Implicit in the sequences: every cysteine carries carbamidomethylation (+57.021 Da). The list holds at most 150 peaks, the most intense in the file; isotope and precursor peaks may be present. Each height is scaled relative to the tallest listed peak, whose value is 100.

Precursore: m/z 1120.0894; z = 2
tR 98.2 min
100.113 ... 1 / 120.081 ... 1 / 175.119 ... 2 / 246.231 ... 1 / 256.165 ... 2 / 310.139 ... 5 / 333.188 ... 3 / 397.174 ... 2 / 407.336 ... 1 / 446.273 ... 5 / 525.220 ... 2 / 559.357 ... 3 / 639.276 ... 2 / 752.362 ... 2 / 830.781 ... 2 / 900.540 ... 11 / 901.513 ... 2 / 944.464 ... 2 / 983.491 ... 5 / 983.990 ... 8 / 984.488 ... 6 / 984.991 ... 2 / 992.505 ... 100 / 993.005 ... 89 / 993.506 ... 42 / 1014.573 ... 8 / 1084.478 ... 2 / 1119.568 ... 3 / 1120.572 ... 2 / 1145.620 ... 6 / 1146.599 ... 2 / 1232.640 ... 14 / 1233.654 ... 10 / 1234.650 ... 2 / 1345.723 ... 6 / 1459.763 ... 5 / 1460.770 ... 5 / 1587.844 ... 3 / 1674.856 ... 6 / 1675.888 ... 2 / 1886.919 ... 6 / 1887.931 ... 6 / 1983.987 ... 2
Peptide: VGVPPDSQNLSMNPMLLLTGR, probability 90%
Modified residues: none; Monoisotopic mass: 2238.1501 Da; Precursor error: +6.3 ppm; Organism: Homo sapiens; Neutral mass: 2238.164 Da; Residues the ladder does not order: V1-V3, P5-D6, P14-L16, T19-G20
Ion assignments:
mz,ion
175.119,y1
256.165,b3
310.139,internal PPD
333.188,y3
397.174,internal PPDS
446.273,y4
559.357,y5
639.276,internal PPDSQN
900.540,y8
983.491,y18-H2O++
983.990,y18-NH3++
984.488,y18-NH3++ isotope
984.991,y18-NH3++ 2nd isotope
992.505,y18++
993.005,y18++ isotope
993.506,y18++ 2nd isotope
1014.573,y9
1145.620,y10
1232.640,y11
1345.723,y12
1459.763,y13
1460.770,y13 isotope
1587.844,y14
1674.856,y15
1886.919,y17
1887.931,y17 isotope
1983.987,y18

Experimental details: The material is from Homo sapiens. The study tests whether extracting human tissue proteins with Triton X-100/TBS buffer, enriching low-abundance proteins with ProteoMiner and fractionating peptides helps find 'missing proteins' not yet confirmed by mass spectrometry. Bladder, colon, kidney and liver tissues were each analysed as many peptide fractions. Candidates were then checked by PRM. Recorded for this sample: material: liver tissue; method: LC-MS/MS, Q Exactive HF. Fragmentation type: HCD.